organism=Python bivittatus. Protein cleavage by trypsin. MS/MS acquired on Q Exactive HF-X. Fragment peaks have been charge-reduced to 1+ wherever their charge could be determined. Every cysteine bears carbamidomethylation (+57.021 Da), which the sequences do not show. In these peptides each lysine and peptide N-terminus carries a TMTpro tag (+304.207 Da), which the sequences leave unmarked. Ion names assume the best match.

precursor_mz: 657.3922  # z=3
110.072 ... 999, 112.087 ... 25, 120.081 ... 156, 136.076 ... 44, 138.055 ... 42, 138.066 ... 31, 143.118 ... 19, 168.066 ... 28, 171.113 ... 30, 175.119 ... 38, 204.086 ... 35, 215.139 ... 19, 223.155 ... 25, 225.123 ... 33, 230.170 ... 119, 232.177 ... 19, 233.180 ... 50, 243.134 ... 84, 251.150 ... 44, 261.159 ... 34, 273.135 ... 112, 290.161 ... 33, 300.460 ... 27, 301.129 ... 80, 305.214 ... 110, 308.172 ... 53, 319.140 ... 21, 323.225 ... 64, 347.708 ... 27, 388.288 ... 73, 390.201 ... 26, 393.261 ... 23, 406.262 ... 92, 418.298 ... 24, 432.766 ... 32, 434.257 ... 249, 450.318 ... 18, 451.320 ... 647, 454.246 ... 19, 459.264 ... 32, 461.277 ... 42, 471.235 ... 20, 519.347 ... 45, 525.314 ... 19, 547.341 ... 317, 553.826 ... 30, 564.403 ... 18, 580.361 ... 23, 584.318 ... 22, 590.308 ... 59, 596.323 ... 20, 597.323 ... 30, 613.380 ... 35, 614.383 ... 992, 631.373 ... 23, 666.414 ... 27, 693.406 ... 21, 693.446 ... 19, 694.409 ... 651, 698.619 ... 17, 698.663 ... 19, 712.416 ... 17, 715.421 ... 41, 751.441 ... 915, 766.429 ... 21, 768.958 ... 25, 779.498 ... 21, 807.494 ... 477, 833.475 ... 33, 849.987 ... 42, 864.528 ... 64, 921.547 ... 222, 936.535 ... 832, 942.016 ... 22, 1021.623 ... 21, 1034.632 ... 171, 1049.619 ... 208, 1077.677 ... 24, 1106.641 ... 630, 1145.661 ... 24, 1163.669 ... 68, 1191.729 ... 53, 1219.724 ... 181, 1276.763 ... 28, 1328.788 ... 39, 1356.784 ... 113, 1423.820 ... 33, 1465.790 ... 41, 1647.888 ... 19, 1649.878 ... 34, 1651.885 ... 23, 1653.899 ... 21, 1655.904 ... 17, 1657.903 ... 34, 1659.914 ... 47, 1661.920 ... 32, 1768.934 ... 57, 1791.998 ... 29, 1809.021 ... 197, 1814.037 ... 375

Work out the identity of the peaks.
- 110.072: H immonium
- 120.081: F immonium
- 136.076: Y immonium
- 143.118: int LG-CO
- 171.113: int LG
- 215.139: int LE-CO
- 223.155: int LH-CO
- 225.123: int LE-H2O
- 243.134: int LE
- 251.150: int LH
- 261.159: int IF
- 273.135: int HY-CO
- 301.129: int HY
- 305.214: whole tag
- 308.172: int GLH
- 390.201: int FLE
- 406.262: a1
- 432.766: y4^2+
- 434.257: b1
- 451.320: y1
- 461.277: y5^2+
- 471.235: int GLHY
- 519.347: a2
- 547.341: b2
- 614.383: y2
- 666.414: a3
- 694.409: b3
- 712.416: y9^2+
- 751.441: y3
- 768.958: y10^2+
- 779.498: a4
- 807.494: b4
- 864.528: y4
- 921.547: y5
- 936.535: b5
- 1021.623: a6
- 1034.632: y6
- 1049.619: b6
- 1106.641: b7
- 1145.661: y7-H2O
- 1163.669: y7
- 1191.729: a8
- 1219.724: b8
- 1276.763: y8
- 1328.788: a9
- 1356.784: b9
- 1423.820: y9

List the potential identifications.
EIFLELGLHYK
Certainty: 99%
Alternatives: n/a

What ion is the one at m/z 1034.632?
The ion at m/z 1034.632 is y6, corresponding to the last 6 residues (LGLHYK), charge 1+.